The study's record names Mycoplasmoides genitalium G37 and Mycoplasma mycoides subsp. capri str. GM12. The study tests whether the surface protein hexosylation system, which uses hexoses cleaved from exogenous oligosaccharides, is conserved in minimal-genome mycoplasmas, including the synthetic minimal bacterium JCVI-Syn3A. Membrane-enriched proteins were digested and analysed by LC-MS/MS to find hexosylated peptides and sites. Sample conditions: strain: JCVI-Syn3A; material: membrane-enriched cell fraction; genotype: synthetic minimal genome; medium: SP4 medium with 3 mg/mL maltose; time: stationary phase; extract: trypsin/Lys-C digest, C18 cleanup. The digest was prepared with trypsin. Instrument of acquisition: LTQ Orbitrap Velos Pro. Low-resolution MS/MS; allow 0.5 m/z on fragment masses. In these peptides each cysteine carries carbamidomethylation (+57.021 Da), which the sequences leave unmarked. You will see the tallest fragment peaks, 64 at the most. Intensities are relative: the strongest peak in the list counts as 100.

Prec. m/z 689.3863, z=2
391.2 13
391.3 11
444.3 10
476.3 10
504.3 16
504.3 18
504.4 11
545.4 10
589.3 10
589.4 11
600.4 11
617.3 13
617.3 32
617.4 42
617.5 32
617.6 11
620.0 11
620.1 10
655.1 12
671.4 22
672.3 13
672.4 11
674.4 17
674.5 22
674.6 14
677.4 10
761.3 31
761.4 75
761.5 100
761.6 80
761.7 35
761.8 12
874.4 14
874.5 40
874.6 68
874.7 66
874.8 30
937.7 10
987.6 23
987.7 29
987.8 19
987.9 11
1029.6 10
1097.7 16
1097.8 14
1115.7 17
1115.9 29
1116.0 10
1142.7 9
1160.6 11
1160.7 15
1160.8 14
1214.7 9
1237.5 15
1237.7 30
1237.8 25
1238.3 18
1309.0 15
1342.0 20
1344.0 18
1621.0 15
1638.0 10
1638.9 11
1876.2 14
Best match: FDQLLSETLIAK (prob. 99%)
Modified residues: none
Theoretical neutral mass: 1376.7551 Da
Intensity explained: 31%
Source protein: Prolipoprotein (TS59_0679, A0AAE2JSY5)
Observed mass: 1376.758 Da
Fragment assignments: y(7) (761.5), y(8) (874.6), b(5) (617.4), y(9) (987.7), y(10) (1115.9), y(6) (674.5), b(4) (504.3), y(10)-H2O (1097.7), b(10) (1160.7), b(3) (391.2), a(5) (589.4), b(5)-NH3 (600.4), y(5) (545.4), a(4) (476.3), b(9)-H2O (1029.6), y(4) (444.3), b(11)-NH3 (1214.7), b(10)-H2O (1142.7)